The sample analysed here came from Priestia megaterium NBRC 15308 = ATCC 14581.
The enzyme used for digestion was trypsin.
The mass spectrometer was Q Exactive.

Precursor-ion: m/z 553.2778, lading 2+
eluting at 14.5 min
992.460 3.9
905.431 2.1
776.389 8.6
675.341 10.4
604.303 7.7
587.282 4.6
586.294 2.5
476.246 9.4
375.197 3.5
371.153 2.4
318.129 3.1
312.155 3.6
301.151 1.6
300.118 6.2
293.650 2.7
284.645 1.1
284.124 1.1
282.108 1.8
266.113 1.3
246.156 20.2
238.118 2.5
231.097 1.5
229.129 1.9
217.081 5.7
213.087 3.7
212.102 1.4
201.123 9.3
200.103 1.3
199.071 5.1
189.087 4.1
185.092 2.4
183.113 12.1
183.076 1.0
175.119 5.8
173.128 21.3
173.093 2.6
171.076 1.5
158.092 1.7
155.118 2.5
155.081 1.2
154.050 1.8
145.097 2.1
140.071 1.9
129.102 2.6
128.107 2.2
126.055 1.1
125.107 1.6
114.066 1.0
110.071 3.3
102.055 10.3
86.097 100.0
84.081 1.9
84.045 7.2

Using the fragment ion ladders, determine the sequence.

The precursor ion at m/z 553.2778 carries charge 2+, so its neutral mass is 1104.541 Da.

The y ladder begins at 19.018 (water plus a proton) and is read from the C-terminus:
y1 175.119: +156.101 = R
y2 246.156: +71.037 = A
y3 375.197: +129.041 = E
y4 476.246: +101.049 = T
y5 604.303: +128.057 = Q
y6 675.341: +71.038 = A
y7 776.389: +101.048 = T
y8 905.431: +129.042 = E
y9 992.460: +87.029 = S
Step from the last y ion to MH+: 113.09 = L/I

With a calculated mass of 1104.541 Da, ISETAQTEAR is the matched peptide. Note that the steps do not separate L from I.

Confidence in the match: 99%
Peak labels:
175.12: y1
246.16: y2
375.20: y3
476.25: y4
604.30: y5
675.34: y6
776.39: y7
905.43: y8
992.46: y9
201.12: b2
158.09: y1-NH3
229.13: y2-NH3
586.29: y5-H2O
587.28: y5-NH3
293.65: y5-H2O++
183.11: b2-H2O
312.16: b3-H2O
173.13: a2
145.10: int TA-CO
155.08: int TA-H2O
173.09: int TA
189.09: int SE-CO
199.07: int SE-H2O
200.10: int AQ
213.09: int ET-H2O
217.08: int SE
231.10: int ET
300.12: int SET-H2O
301.15: int TAQ
318.13: int SET
84.05: imm(E-H2O)
86.10: imm(L/I)
102.06: imm(E)